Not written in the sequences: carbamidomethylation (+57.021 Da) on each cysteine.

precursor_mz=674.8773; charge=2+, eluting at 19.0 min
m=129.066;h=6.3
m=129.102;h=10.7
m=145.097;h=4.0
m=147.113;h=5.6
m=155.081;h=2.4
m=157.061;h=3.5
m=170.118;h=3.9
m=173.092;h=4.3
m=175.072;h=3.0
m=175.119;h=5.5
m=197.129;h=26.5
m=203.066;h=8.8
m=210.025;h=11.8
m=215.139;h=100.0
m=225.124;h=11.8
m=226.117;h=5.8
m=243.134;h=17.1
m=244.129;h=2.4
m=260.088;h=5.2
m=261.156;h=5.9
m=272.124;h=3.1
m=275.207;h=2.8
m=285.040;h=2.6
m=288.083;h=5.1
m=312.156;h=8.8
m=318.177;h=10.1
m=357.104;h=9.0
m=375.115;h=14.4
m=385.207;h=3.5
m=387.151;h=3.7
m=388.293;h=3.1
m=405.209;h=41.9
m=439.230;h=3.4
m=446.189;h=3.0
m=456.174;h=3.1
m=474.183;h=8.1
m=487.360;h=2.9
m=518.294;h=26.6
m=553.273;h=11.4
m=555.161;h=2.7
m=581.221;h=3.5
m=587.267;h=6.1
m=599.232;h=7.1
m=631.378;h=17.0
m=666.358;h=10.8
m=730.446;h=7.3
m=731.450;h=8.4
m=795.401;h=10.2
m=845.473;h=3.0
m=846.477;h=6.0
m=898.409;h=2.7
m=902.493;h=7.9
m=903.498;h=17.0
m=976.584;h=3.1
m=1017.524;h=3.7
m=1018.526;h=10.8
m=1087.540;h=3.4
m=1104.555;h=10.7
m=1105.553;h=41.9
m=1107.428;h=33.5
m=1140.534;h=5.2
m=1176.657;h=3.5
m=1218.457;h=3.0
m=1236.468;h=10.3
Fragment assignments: nothing assigned
Match: no confident match
Precursor neutral mass: 1347.740 Da

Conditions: The biological material was derived from Homo sapiens. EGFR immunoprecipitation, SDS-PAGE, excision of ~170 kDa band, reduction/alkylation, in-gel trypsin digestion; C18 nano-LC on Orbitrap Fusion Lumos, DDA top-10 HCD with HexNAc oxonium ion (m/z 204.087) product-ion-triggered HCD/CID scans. The protease used was trypsin. The fragmentation method was HCD.